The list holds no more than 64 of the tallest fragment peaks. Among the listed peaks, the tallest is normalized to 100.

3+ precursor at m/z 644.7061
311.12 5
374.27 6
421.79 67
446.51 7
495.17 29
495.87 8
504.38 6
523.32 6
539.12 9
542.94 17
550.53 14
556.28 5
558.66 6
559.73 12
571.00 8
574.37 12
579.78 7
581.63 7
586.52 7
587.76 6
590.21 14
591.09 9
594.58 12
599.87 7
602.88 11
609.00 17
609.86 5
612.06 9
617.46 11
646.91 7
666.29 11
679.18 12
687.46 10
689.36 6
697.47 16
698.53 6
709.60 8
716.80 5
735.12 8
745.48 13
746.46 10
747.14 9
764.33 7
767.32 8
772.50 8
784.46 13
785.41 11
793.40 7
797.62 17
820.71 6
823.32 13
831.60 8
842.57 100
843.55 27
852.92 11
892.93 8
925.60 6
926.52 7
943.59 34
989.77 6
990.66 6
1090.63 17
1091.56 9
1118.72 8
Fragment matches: 745.48 is y7+; 842.57 is y8+; 421.79 is y8++; 989.77 is y9+; 1118.72 is y10+; 559.73 is y10++; 666.29 is y12++; 709.60 is y13++; 823.32 is y15++; 943.59 is b9+; 1090.63 is b10+; 594.58 is b11++; 793.40 is b15++; 697.47 is b7-H2O+; 925.60 is b9-H2O+; 926.52 is b9-NH3+; 735.12 is b14-H2O++; 784.46 is b15-H2O++; 574.37 is a6+; 687.46 is b13++ or a7+; 698.53 is b7-H2O+ 13C; 843.55 is y8+ 13C; 1091.56 is b10+ 13C
Proposed peptide: SSLINSLVEFPVSIVSLK [99%]
Mods: none; Monoisotopic mass: 1931.0979 Da; Error: -0.8 ppm; Bond coverage: 8 of 17; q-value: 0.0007

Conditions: Organisms in this study: Mesomycoplasma hyopneumoniae 232 and Mycoplasma feriruminatoris. Digestion was done with trypsin. Spectra were acquired by CID fragmentation; the instrument was LTQ Orbitrap Velos. The fragment scans are low resolution (about ±0.5 m/z).